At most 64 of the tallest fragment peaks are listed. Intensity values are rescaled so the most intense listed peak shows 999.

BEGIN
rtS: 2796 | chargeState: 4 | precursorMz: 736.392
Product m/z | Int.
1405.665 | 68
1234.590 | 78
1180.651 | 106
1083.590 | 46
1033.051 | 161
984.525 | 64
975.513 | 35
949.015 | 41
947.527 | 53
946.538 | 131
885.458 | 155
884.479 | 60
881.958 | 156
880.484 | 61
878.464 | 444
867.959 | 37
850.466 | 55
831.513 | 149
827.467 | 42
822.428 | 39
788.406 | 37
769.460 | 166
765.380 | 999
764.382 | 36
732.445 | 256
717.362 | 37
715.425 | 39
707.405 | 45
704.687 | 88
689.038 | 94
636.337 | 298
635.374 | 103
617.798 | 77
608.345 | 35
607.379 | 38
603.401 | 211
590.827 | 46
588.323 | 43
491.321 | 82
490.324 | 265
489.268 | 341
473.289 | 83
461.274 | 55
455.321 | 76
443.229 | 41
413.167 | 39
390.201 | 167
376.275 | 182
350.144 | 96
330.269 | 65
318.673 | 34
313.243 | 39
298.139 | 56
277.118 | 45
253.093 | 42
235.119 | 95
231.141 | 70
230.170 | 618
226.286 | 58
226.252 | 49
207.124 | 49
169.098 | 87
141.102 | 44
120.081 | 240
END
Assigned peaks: y1 = 376.275, y2 = 490.324, y3 = 603.401, y4 = 732.445, y5 = 831.513, y6 = 946.538, y7 = 1083.590, y8 = 1180.651, y8²⁺ = 590.827, y9²⁺ = 769.460, y11²⁺ = 884.479, y12²⁺ = 949.015, y13²⁺ = 984.525, y14²⁺ = 1033.051, y14³⁺ = 689.038, b1 = 390.201, b2 = 489.268, b3 = 636.337, b4 = 765.380, b5 = 878.464, b6 = 975.513, b10 = 1405.665, b11²⁺ = 881.958, b14³⁺ = 704.687, y2-NH3 = 473.289, y4-NH3 = 715.425, a2 = 461.274, a3 = 608.345, a5 = 850.466, a6 = 947.527, internal PA-CO = 141.102, internal PA = 169.098, internal PH-CO = 207.124, internal PH = 235.119, internal HD = 253.093, internal FE = 277.118, internal PAE = 298.139, internal PHD = 350.144, internal PAEN[Deamidated] = 413.167, internal K[TMT6plex]P = 455.321, internal DK[TMT6plex]PH = 707.405, internal EN[Deamidated]DK[TMT6plex] = 717.362, imm F = 120.081, tag ion = 230.170
Suggested sequence: [TMT6plex]-C[Carbamidomethyl]VFELPAEN[Deamidated]DK[TMT6plex]PHDVEINK[TMT6plex] [90%]
Modifications: a TMT 6/10/11-plex tag on the N-terminus, carbamidomethylation on C1, deamidation on N9, a TMT 6/10/11-plex tag on K11 and a TMT 6/10/11-plex tag on K19
Matched intensity: 85%
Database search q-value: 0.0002
Protein: Vesicle-associated membrane protein-associated protein B/C (VAPB, O95292)
Taxon: Homo sapiens
Neutral mass: 2941.539 Da
Residues whose order the peaks leave open: N9-D10

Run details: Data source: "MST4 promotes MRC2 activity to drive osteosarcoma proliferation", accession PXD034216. The specimen is from Homo sapiens. Recorded for this sample: strain: SaOS-2; material: osteosarcoma cells; tmt mix: MST4 overexpression and empty vector control, three replicates each. Digestion protease: trypsin. Fragmentation: HCD; instrument: Orbitrap Fusion.